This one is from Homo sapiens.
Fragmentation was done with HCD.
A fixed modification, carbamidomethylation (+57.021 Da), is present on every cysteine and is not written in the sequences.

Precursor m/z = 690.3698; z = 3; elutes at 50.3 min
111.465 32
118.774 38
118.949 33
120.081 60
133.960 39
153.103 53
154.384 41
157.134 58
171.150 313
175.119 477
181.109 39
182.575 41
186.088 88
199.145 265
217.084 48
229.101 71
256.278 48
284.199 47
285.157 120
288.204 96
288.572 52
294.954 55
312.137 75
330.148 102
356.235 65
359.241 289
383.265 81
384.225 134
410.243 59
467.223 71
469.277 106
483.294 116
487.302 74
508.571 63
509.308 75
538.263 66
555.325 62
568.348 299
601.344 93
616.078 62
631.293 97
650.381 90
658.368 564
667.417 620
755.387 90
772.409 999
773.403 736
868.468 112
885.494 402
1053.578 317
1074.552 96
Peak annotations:
175.119: y1 +R
288.204: y2 +I
359.241: y3 +A
487.302: y4 +Q
601.344: y5 +N
658.368: y6 +G
772.409: y7 +N
885.494: y8 +I
199.145: b2 +VV
384.225: b4 +GQ
483.294: b5 +V
667.417: b7 +AI
1053.578: b11
755.387: y7-NH3
868.468: y8-NH3
650.381: b7-NH3
171.150: a2
186.088: internal GQ
229.101: internal PM
284.199: internal VAI
285.157: internal VGQ
312.137: internal PMT-H2O
330.148: internal PMT
631.293: internal PMTGMI
Call: VVGQVAIPMTGMINGNQAIR (high)
Modifications: none
Calculated mass: 2068.0922 Da
Mass error: -2.2 ppm
Cleavages seen: 13 of 19
Species: Homo sapiens
Measured neutral mass: 2068.088 Da